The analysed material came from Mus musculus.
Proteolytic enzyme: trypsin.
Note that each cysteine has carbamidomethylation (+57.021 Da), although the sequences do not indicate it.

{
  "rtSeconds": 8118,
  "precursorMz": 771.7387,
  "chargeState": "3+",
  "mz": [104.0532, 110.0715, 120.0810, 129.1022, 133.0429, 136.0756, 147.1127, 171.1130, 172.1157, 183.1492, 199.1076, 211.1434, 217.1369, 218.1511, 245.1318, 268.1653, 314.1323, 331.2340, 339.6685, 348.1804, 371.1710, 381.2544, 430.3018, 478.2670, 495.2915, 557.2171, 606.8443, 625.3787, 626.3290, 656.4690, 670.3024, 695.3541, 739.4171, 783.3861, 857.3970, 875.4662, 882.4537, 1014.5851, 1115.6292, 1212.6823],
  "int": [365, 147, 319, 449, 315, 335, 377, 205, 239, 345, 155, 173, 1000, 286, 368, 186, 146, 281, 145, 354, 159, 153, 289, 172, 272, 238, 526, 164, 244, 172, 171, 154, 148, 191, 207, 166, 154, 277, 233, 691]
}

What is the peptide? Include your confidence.
#1 MLPIGLNMCAPTDQDLIVLAK - 0.99

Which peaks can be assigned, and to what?
104.0532 is M immonium, 129.1022 is y1-H2O, 133.0429 is C(cam) immonium, 147.1127 is y1, 171.1130 is int IG, 183.1492 is int LP-CO, 199.1076 is int PT, 211.1434 is int LP, 217.1369 is a2, 218.1511 is y2, 245.1318 is b2, 268.1653 is int PIG, 314.1323 is int PTD, 331.2340 is y3, 430.3018 is y4, 495.2915 is int PIGLN, 557.2171 is int PTDQD, 606.8443 is y11++, 625.3787 is b6, 626.3290 is int PIGLNM, 656.4690 is y6, 670.3024 is int PTDQDL, 739.4171 is b7, 1014.5851 is y9, 1115.6292 is y10, 1212.6823 is y11